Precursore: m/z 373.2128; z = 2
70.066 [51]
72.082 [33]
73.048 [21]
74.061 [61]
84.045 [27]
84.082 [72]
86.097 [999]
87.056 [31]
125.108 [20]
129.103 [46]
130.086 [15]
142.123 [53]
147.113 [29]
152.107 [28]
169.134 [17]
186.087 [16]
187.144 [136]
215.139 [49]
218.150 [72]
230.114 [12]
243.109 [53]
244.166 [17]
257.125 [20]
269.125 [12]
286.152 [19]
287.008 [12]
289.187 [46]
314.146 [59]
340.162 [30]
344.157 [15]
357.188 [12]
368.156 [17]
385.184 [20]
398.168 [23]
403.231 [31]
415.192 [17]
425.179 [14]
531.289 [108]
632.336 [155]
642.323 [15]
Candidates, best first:
1. LTGANAAK: very strong, 99%
Modified residues: none
Calculated mass: 744.4130 Da
Precursor mass error: -2.6 ppm
Explained intensity: 82%
Cleavages seen: 6 of 7
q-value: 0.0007
Stretches of unproven order: G3-A4
Explained peaks: 86.097 immonium L/I, 632.336 y7, 187.144 a2, 531.289 y6, 84.082 immonium K-NH3, 218.150 y2, 74.061 immonium T, 314.146 int GANA, 243.109 int GAN, 215.139 b2, 129.103 y1-H2O, 289.187 y3, 87.056 immonium N, 403.231 y4, 147.113 y1, 257.125 int ANA, 244.166 a3, 186.087 int AN, 344.157 int TGAN, 130.086 y1-NH3, 230.114 int TGA

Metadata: Proteins were proteolysed with trypsin. Mass spectrometer Q Exactive HF, fragmentation HCD.